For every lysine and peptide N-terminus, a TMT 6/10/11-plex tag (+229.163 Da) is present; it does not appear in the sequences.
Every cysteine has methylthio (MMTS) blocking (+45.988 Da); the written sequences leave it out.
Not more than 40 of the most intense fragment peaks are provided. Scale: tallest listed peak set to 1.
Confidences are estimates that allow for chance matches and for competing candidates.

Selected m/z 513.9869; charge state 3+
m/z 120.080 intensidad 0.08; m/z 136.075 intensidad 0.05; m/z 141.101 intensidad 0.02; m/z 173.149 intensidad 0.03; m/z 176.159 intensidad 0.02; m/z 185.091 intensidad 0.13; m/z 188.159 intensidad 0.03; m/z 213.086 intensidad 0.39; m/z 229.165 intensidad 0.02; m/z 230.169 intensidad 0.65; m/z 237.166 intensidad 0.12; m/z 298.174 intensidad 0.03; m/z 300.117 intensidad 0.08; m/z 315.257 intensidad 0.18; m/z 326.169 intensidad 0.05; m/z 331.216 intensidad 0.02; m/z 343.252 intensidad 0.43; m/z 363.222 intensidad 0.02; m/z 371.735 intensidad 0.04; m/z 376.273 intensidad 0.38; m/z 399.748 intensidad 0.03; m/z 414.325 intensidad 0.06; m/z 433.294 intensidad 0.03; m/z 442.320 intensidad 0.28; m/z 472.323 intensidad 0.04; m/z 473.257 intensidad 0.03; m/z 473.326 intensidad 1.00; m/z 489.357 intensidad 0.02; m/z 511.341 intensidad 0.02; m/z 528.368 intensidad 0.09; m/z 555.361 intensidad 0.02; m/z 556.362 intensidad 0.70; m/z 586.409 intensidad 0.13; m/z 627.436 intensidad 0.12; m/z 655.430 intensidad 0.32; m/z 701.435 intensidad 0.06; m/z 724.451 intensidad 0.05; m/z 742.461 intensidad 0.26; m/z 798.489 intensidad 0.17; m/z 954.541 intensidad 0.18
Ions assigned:
376.273,y1 +K
473.326,y2 +P
237.166,y2++
586.409,y3 +L
701.435,y4 +D
798.489,y5 +P
399.748,y5++
343.252,b1 +L
442.320,b2 +V
556.362,b3 +N
655.430,b4 +V
742.461,b5 +S
954.541,b7 +PD
724.451,b5-H2O
315.257,a1
414.325,a2
528.368,a3
627.436,a4
185.091,internal SP
213.086,internal PD
300.117,internal SPD
326.169,internal PDL
230.169,whole tag
Best match: LVNVSPDLPK
ID confidence: 0.99
Modifications: only the fixed ones
Calculated monoisotopic mass: 1538.9438 Da
Share of listed intensity explained: 92%
Bonds covered: 9 of 9
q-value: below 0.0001
Source protein: A-kinase anchor protein SPHKAP (Sphkap, P0C6C0)
Position in protein: 102-111
Order not shown by the fragments: none

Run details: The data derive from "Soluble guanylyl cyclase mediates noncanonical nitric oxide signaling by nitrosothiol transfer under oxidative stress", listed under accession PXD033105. Species listed for the study: Mus musculus and Rattus norvegicus. Digestion enzyme: trypsin. Instrument: Q Exactive HF.